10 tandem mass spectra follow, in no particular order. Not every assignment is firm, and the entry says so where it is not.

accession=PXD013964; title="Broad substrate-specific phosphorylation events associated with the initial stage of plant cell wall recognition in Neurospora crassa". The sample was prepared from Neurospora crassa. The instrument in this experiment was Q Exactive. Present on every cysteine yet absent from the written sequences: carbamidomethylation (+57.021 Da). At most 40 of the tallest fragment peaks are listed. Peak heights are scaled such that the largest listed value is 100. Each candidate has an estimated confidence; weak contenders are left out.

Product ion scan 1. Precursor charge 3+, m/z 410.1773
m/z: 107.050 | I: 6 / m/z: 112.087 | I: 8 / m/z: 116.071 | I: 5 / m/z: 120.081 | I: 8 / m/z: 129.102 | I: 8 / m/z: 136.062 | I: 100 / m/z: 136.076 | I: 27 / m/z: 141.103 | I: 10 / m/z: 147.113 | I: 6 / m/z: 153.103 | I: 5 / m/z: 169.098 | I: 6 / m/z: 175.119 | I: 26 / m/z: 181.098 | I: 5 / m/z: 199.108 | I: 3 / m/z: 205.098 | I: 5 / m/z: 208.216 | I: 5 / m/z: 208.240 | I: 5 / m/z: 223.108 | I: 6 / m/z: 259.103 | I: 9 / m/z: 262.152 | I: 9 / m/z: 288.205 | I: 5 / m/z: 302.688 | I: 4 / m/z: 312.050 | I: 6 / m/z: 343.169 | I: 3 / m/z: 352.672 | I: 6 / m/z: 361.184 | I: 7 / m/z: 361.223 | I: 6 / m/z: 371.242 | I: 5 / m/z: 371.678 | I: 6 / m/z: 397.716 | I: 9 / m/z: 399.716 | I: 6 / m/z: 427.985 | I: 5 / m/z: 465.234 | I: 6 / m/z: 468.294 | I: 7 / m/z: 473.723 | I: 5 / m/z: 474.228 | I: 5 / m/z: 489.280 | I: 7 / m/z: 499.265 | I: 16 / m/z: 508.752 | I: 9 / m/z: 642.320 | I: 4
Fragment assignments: y1 (175.119), y9-H3PO4++ (508.752), y2 (262.152), imm R-NH3 (112.087), y7-H3PO4++ (399.716), y8-H3PO4++ (465.234), y4-H3PO4 (474.228), y6-H3PO4 (642.320)
Rank 1: NSMRPAT[+79.9663]ESR
ID confidence: moderate
Could also be: NSMRPATES[+79.9663]R - very low
These differ only in where the modification sits.
Neutral mass: 1227.510 Da

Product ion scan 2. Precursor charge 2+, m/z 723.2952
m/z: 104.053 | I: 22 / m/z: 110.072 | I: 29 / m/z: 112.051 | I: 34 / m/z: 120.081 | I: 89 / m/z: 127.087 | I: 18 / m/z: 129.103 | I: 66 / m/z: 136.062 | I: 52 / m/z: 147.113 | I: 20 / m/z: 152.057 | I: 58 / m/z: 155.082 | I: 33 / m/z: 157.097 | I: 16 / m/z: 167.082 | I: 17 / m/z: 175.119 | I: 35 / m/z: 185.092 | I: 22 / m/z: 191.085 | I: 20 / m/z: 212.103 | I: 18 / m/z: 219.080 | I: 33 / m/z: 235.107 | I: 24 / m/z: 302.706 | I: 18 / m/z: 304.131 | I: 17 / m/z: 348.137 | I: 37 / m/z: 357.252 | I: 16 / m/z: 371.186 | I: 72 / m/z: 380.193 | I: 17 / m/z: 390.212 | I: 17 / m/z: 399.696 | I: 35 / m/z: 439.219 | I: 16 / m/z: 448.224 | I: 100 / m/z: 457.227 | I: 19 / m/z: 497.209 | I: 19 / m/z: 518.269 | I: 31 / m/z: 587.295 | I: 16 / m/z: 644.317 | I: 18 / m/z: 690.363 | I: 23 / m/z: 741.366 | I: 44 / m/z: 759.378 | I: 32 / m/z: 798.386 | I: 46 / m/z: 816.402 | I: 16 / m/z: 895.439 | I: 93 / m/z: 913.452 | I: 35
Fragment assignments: y11-H3PO4++ (448.224), y11-H3PO4 (895.439), imm F (120.081), y9-H3PO4++ (371.186), y10-H3PO4 (798.386), y9-H3PO4 (741.366), b3-H2O (348.137), y10-H3PO4++ (399.696), y1 (175.119), internal PG (155.082), b2 (219.080), y6 (518.269), internal SF (235.107), imm M (104.053), internal SP (185.092), a2 (191.085), y11++ (497.209), internal GPG (212.103), y8-H3PO4 (644.317), internal PG-CO (127.087), internal SP-H2O (167.082), y4 (390.212), y7-H3PO4 (587.295), internal SP-CO (157.097)
Rank 1: MSFSPGPGS[+79.9663]GAASGR
ID confidence: high
Calculated monoisotopic mass: 1444.5806 Da
Matched intensity: 65%
Cleavages seen: 5 of 14
Neutral mass: 1444.576 Da
Order not fixed by the main ion series: M1-S2, F3-S4, P5-S9, G10-A11, A12-G14

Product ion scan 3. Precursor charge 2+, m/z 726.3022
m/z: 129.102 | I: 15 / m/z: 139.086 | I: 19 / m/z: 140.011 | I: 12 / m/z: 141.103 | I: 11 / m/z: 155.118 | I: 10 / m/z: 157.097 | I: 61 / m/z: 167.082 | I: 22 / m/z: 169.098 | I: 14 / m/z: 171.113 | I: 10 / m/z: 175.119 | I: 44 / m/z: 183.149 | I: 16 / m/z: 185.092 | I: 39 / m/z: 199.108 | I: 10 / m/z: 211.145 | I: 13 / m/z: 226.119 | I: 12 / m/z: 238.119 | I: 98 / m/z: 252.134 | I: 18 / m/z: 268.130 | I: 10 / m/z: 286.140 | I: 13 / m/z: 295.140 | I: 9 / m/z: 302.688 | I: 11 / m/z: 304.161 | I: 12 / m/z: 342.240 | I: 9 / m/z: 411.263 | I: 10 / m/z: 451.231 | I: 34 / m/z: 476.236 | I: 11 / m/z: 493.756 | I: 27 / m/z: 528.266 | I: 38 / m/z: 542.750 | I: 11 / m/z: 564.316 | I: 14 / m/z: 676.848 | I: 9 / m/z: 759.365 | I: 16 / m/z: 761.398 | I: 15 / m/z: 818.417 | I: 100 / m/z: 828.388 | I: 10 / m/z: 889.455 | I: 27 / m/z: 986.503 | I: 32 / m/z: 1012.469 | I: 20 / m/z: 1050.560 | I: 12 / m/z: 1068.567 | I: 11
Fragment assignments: y7-H3PO4 (818.417), y1 (175.119), y3 (451.231), y9-H3PO4 (986.503), y8-H3PO4 (889.455), y9-H3PO4++ (493.756), y6-H3PO4 (761.398), y4 (564.316), internal PAG (226.119), y2 (304.161), y9++ (542.750)
Rank 1: LSS[+79.9663]PAGS[+79.9663]QIFER
ID confidence: low
Could also be: LS[+79.9663]SPAGS[+79.9663]QIFER - very low
These differ only in where the modification sits.
Neutral mass: 1450.590 Da

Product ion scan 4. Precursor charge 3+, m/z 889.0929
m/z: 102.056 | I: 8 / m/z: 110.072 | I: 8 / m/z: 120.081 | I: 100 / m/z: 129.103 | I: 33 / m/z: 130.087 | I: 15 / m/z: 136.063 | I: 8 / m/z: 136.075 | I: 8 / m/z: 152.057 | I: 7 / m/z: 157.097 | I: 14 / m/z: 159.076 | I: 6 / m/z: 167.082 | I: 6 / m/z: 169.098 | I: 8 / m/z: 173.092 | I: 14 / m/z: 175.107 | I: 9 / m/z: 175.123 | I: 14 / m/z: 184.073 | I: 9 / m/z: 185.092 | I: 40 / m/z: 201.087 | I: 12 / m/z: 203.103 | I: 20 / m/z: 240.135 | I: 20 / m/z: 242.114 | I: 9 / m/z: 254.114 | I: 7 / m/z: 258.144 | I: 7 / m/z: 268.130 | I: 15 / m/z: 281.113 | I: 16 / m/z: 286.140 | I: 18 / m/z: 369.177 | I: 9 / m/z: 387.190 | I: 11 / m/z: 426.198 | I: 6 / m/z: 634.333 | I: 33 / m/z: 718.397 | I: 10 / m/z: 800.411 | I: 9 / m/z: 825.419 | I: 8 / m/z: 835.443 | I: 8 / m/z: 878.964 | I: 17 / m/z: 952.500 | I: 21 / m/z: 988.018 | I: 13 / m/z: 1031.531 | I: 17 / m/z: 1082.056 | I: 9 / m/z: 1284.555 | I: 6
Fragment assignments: none made
Rank 1: unidentified
Neutral mass: 2664.257 Da

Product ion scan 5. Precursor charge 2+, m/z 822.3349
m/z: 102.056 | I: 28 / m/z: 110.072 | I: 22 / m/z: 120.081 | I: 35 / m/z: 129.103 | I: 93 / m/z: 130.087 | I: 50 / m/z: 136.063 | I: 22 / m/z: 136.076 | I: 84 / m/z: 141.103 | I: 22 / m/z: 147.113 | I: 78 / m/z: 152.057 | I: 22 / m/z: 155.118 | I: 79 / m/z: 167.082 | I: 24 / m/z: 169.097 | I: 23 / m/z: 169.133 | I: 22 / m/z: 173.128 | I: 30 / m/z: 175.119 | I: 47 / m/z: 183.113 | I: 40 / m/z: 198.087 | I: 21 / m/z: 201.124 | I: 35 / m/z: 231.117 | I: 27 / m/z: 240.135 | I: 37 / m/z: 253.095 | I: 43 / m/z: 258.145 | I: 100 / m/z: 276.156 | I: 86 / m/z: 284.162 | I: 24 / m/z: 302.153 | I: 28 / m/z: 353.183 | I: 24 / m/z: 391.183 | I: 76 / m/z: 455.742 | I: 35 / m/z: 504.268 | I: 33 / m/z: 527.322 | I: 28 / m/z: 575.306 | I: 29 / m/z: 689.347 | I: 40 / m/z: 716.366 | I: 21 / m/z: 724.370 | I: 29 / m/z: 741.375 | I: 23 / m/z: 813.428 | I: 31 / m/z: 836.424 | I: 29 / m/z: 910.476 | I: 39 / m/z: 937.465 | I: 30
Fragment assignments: y2-H2O (258.145), y1-H2O (129.103), y2 (276.156), y1 (147.113), y3 (391.183), y1-NH3 (130.087), a2 (253.095), y6 (689.347), b2-H3PO4 (183.113), imm F (120.081), y4 (504.268), y8 (937.465), y7 (836.424), y5 (575.306), imm E (102.056), b3-H3PO4 (284.162)
Rank 1: S[+79.9663]ITS[+79.9663]GTTFNALDEK
ID confidence: low
Could also be: SIT[+79.9663]S[+79.9663]GTTFNALDEK - very low; SIT[+79.9663]SGT[+79.9663]TFNALDEK - very low; SITS[+79.9663]GT[+79.9663]TFNALDEK - very low
These differ only in where the modification sits.
Neutral mass: 1642.655 Da

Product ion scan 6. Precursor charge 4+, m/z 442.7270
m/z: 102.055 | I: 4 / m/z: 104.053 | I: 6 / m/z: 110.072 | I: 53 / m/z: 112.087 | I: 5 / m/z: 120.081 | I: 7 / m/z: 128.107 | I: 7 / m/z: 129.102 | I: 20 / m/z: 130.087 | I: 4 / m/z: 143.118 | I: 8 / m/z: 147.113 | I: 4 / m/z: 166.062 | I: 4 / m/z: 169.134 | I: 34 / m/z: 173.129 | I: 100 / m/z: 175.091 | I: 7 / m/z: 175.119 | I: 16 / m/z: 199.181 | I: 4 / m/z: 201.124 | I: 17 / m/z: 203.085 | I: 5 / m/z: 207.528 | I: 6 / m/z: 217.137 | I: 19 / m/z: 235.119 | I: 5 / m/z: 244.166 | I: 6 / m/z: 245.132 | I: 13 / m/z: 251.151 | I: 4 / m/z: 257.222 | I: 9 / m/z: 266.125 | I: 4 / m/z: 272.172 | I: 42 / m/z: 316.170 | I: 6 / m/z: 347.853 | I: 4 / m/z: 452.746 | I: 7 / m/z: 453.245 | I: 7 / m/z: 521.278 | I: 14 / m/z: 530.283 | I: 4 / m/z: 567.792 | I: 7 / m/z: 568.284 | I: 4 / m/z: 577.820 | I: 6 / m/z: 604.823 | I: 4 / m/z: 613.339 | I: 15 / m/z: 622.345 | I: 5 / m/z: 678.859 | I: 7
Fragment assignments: a2 (173.129), imm H (110.072), y2 (272.172), internal LM-CO (217.137), b2 (201.124), y1 (175.119), y11-H3PO4++ (613.339), y9-H3PO4++ (521.278), internal LM (245.132), y12-H3PO4++ (678.859), y8-H3PO4++ M+1 (453.245), internal MA-CO (175.091), y8-H3PO4++ (452.746), y10-H3PO4++ (577.820), imm M (104.053), internal LMA (316.170), imm R-NH3 (112.087), internal MA (203.085), internal HQ (266.125), internal LH (251.151)
Rank 1: SLLMALHQAHARS[+79.9663]PR
ID confidence: very high
Calculated monoisotopic mass: 1766.8764 Da
Matched intensity: 70%
Cleavages seen: 3 of 14
Neutral mass: 1766.879 Da
Order not fixed by the main ion series: S1-L2, L3-S13

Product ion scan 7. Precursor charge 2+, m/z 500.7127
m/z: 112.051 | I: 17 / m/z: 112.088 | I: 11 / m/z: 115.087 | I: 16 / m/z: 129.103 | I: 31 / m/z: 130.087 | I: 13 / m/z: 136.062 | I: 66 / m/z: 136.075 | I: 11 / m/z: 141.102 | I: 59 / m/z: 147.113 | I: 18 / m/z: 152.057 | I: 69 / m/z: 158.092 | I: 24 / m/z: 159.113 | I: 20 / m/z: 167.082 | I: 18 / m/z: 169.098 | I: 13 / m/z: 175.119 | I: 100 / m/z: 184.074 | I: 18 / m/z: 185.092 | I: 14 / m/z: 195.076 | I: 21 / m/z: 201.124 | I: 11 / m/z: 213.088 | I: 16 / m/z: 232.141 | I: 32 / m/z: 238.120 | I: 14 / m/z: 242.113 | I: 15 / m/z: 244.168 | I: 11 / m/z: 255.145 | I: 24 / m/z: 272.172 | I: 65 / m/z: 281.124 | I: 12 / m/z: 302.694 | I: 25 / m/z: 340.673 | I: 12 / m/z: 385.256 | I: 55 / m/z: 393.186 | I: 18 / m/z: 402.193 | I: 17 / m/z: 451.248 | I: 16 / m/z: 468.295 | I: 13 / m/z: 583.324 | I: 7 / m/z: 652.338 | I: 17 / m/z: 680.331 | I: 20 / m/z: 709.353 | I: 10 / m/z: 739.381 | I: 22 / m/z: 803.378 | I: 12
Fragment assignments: y1 (175.119), y2 (272.172), y3 (385.256), y1-NH3 (158.092), y2-NH3 (255.145), y7-H3PO4++ (402.193), b2-H3PO4 (169.098), y7-H3PO4 (803.378), imm R-NH3 (112.088), y5-CH4SO (583.324)
Rank 1: VS[+79.9663]SM[+15.9949]DLPR
ID confidence: moderate
Could also be: VSS[+79.9663]M[+15.9949]DLPR - very low
These differ only in where the modification sits.
Neutral mass: 999.411 Da

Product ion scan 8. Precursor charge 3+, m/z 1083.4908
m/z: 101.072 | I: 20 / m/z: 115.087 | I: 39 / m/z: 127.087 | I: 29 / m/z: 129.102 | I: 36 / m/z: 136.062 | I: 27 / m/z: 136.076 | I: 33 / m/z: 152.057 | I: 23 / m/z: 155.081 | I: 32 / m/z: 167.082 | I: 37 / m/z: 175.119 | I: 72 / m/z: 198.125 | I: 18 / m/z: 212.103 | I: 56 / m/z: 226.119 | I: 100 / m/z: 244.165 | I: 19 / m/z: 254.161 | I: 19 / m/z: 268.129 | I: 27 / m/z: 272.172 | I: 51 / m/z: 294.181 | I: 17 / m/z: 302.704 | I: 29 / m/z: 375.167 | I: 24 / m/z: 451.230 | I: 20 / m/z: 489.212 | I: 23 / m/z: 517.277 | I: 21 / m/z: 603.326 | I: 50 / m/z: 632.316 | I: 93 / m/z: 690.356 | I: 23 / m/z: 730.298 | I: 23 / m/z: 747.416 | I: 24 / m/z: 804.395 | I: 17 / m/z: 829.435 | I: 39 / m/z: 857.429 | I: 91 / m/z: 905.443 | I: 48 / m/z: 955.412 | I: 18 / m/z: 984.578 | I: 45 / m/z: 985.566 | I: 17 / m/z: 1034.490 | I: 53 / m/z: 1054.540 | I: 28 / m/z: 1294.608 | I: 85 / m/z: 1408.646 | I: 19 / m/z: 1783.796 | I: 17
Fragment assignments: none made
Rank 1: not identified
Neutral mass: 3247.451 Da

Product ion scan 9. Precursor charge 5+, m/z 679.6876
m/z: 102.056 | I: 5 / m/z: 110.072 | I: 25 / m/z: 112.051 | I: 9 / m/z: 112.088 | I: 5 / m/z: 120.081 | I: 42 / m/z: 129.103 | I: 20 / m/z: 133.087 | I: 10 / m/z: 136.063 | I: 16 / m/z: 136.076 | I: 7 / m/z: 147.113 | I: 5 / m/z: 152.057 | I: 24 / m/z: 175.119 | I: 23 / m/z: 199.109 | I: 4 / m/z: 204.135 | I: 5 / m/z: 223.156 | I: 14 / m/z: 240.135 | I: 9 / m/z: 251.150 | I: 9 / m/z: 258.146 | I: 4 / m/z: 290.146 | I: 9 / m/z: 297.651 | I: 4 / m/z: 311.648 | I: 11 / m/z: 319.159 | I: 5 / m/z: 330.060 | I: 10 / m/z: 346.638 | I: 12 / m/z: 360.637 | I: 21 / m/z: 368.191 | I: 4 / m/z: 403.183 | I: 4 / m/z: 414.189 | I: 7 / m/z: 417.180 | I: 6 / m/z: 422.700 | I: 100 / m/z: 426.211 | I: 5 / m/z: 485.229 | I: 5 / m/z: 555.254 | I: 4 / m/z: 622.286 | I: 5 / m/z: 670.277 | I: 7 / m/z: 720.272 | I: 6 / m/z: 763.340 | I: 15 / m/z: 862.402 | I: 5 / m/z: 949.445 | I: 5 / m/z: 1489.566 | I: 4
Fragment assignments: none made
Rank 1: unassigned
Neutral mass: 3393.402 Da

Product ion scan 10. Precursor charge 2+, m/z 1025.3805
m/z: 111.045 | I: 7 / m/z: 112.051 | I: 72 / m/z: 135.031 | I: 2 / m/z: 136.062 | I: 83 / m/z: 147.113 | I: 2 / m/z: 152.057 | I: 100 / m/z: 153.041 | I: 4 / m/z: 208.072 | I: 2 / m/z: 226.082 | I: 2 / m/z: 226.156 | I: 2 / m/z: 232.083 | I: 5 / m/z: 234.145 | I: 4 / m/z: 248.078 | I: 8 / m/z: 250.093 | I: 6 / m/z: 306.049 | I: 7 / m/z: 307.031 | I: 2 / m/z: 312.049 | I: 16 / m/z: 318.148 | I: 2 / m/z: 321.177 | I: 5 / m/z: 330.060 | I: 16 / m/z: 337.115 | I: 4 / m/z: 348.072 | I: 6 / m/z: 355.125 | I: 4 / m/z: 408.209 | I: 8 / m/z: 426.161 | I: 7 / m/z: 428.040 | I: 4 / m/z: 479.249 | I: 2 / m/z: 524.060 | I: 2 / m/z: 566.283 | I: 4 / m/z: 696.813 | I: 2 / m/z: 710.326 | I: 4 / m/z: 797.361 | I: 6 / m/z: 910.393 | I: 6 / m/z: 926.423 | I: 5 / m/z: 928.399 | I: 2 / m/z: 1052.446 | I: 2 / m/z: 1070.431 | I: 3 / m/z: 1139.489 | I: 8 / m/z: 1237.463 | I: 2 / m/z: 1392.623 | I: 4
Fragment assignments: none made
Rank 1: unknown
Neutral mass: 2048.746 Da